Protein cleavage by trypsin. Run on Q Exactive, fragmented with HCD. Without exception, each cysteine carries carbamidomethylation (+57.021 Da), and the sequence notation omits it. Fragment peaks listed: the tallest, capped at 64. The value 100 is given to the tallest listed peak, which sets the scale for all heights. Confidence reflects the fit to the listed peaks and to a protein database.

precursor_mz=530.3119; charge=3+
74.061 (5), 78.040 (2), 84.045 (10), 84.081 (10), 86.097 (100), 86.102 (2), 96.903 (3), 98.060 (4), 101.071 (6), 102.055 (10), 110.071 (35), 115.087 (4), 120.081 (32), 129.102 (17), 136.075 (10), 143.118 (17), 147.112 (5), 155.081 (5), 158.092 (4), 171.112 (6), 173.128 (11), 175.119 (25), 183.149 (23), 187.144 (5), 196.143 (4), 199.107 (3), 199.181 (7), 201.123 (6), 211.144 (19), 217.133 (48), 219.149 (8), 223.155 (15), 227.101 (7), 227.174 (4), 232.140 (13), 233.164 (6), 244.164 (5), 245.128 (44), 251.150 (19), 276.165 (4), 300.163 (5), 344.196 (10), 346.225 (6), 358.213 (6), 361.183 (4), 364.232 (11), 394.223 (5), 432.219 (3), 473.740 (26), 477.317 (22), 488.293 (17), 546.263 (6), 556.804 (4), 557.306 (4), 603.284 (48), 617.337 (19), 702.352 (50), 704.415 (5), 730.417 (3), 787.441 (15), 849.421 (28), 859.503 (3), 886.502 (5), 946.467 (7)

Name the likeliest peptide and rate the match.
HLILPEVGLEGQKR
Confidence in the match: firm, 99%

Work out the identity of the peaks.
175.119 = y_1 +R | 488.293 = y_4 +GQK | 617.337 = y_5 +E | 730.417 = y_6 +L | 787.441 = y_7 +G | 394.223 = y_7++ | 886.502 = y_8 +V | 556.804 = y_10++ +PE | 251.150 = b_2 +HL | 364.232 = b_3 +I | 477.317 = b_4 +L | 859.503 = b_8 | 158.092 = y_1-NH3 | 300.163 = y_5-H2O++ | 346.225 = b_3-H2O | 223.155 = a_2 | 84.045 = Imm-E-H2O | 84.081 = Imm-K-NH3 | 86.097 = Imm-L/I | 101.071 = Imm-Q | 102.055 = Imm-E | 110.071 = Imm-H | 557.306 = y_10++ M+1
Probable co-eluting peptide: IPFVGNAEGR, 2+, precursor 530.28. Ions: 211.144 = b_2 | 232.140 = y_2 | 358.213 = b_3 | 361.183 = y_3 | 432.219 = y_4 | 546.263 = y_5 | 603.284 = y_6 | 702.352 = y_7 | 849.421 = y_8 | 946.467 = y_9